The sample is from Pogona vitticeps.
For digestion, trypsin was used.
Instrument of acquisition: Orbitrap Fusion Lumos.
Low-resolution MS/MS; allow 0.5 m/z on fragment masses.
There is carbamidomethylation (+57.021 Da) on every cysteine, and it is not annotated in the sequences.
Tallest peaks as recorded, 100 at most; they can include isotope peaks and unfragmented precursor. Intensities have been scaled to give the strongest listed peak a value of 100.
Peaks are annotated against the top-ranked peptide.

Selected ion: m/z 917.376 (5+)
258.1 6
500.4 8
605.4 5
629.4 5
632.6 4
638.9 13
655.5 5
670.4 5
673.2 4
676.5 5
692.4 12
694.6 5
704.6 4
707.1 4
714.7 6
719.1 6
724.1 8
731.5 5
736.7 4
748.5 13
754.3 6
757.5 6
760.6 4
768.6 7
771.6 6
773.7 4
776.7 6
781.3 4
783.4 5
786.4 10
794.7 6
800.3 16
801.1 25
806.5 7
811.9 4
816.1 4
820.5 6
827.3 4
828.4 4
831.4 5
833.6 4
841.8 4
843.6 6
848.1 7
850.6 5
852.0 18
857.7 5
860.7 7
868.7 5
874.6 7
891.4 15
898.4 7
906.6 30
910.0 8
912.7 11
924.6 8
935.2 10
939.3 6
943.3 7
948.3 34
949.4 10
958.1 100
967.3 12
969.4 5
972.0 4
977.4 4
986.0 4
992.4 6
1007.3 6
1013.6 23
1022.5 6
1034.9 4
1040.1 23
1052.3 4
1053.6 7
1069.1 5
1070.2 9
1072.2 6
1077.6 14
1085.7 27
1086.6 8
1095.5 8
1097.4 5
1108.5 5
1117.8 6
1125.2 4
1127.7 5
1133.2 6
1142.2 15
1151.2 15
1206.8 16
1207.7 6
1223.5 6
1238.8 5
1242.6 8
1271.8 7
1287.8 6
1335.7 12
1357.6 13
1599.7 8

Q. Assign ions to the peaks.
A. 605.4 -> y(5), 692.4 -> y(6), 967.3 -> y(8), 1095.5 -> y(9), 1242.6 -> y(10), 1357.6 -> y(11), 852.0 -> y(14)++, 958.1 -> y(16)++, 1151.2 -> y(19)++, 1287.8 -> y(21)++, 891.4 -> y(22)+++, 831.4 -> b(7), 1599.7 -> b(13), 800.3 -> b(13)++, 906.6 -> b(15)++, 1085.7 -> b(18)++, 1206.8 -> b(20)++, 1142.2 -> b(19)++ or y(19)-H2O++

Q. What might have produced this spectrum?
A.
- M[Oxidation]CHESLGHRESCVPDTPCLEEQPDCGKDFQCDSGQCIK, 98%

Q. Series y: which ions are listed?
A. y5, y6, y8, y9, y10, y11, y14, y16, y19, y21 and y22.

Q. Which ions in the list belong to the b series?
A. b7, b13, b15, b18 and b20.